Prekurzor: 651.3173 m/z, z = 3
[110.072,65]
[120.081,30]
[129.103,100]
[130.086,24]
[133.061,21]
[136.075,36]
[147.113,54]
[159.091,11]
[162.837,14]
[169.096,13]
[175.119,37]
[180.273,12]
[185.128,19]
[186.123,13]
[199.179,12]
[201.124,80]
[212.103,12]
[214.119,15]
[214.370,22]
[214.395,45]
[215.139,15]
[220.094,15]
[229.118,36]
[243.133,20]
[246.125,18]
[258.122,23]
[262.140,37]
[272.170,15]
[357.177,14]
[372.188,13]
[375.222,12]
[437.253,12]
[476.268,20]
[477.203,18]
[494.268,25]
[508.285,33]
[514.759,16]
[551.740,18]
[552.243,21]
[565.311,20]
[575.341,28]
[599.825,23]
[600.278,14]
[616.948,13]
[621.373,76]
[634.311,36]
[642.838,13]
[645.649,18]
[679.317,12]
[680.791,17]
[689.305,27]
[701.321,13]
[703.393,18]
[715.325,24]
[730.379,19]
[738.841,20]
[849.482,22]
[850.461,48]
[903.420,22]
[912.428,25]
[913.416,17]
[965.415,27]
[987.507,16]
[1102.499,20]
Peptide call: KGPDTTDYSHFQVTLDK
Confidence: very strong
Runners-up: none
Modifications: none; Formula: C86H130N22O30; Theoretical neutral mass: 1950.9323 Da; Precursor error: -1.2 ppm; Cleavages seen: 11 of 16; Organism: Danio rerio; Stretches of unproven order: P3-D7, Y8-S9
Fragment assignments:
mz,ion
129.10,y1-H2O
201.12,int VT
110.07,immonium H
147.11,y1
850.46,y7
262.14,y2
136.08,immonium Y
229.12,int LD
120.08,immonium F
575.34,y5
965.42,b9
689.31,b12(2+)
494.27,y8(2+)
912.43,y16(2+)
130.09,y1-NH3
715.33,b7
903.42,b16(2+)
552.24,b10(2+) M+1
1102.50,b10
476.27,y4
738.84,b13(2+)
551.74,b10(2+)
703.39,y6
645.65,prec-NH3(3+)
680.79,b12-NH3(2+)
987.51,y8
215.14,int TL
169.10,b2-NH3
186.12,b2
375.22,y3

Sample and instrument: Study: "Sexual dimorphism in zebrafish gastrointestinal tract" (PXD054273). Source organism: Danio rerio. GI tract homogenized in 1% SDS with sonication; proteins run ~2 cm into 12% SDS-PAGE, in-gel reduction, alkylation and trypsin digestion; peptides extracted with formic acid/acetonitrile; label-free LC-MS/MS on Q Exactive HF. Experimental condition: material: gastrointestinal tract. The protease used was trypsin. Note that the data were acquired on Q Exactive HF with HCD fragmentation.